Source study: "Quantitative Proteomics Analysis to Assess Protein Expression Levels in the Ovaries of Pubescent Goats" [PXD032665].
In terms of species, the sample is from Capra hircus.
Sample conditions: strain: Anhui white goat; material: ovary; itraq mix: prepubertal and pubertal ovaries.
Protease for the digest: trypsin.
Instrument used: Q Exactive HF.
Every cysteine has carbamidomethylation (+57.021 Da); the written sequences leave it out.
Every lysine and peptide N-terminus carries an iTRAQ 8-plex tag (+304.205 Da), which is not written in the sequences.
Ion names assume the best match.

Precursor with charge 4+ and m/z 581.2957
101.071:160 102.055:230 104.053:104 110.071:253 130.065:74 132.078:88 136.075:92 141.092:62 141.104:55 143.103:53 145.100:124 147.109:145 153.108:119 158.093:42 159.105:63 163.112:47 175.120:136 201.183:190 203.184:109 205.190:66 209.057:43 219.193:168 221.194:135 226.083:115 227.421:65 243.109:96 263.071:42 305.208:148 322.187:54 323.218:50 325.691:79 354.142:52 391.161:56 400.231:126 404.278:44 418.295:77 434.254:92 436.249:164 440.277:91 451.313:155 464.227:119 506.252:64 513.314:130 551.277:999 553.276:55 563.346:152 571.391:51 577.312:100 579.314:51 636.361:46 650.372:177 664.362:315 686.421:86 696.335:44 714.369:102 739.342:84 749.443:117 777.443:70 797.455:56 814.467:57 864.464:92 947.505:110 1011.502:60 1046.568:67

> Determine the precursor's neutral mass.
2321.154 Da; that is (m/z − 1.00728) times 4.

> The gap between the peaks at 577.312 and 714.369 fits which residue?
The peaks are 137.057 apart, matching histidine (H) with residue mass 137.059.

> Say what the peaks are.
y1 175.120 | y4 464.227 | y5 577.312 | y6 714.369 | b1 436.249 | b2 551.277 | b3 664.362 | b4 777.443 | y1-NH3 158.093 | y4-CH4SO 400.231 | y5-CH4SO 513.314 | y6-CH4SO 650.372 | y7-CH4SO 749.443 | y8-CH4SO 864.464 | y9-CH4SO 1011.502 | a3 636.361 | int. HLA 322.187 | imm Q 101.071 | imm E 102.055 | imm M 104.053 | imm H 110.071

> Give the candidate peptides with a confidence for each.
MDILENQVM[+15.9949]DVHLAM[+15.9949]AR
Assignment confidence: almost certain